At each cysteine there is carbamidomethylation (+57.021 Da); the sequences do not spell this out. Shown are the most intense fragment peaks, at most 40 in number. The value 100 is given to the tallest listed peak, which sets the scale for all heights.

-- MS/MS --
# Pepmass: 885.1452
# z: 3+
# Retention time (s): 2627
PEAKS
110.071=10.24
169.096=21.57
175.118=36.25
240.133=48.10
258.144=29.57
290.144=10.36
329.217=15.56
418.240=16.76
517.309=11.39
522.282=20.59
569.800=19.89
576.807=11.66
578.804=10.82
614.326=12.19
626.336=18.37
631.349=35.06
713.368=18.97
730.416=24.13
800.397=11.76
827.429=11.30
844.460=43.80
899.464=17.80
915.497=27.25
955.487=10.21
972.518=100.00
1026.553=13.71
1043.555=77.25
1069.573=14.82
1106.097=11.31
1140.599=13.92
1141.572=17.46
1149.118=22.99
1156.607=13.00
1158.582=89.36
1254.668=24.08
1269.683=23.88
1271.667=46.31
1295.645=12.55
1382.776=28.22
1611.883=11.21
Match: VSAVSGNQRVASLLIDAGANVNVKDR
How sure: 0.99
Other contenders: n/a
PTMs: none | Precursor mass error: -6.4 ppm | Explained intensity: 84% | Backbone bonds with an ion: 18 of 25 | Protein: Fibronectin type 3 and ankyrin repeat domains protein 1 (FANK1, Q8TC84) | Precursor neutral mass: 2652.414 Da | Order not fixed by the main ion series: V1-A3, S5-R9, V10-A11
Labelled peaks: y_9 (972.518), y_11 (1158.582), y_10 (1043.555), b_3-H2O (240.133), y_12 (1271.667), y_7 (844.460), y_1 (175.118), y_5 (631.349), b_3 (258.144), b_14 (1382.776), y_8 (915.497), y_6 (730.416), b_13 (1269.683), y_22 2+ (1149.118), b_2-H2O (169.096), y_10 2+ (522.282), b_12-H2O 2+ (569.800), b_13-H2O 2+ (626.336), b_9 (899.464), y_3 (418.240), b_11 (1069.573), y_22-NH3 2+ (1140.599), b_12 (1156.607), y_5-NH3 (614.326), y_4 (517.309), y_7-NH3 (827.429), b_12 2+ (578.804), y_2 (290.144), y_9-NH3 (955.487)

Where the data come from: Sample organism: Homo sapiens. Digestion: trypsin. Fragmented using HCD.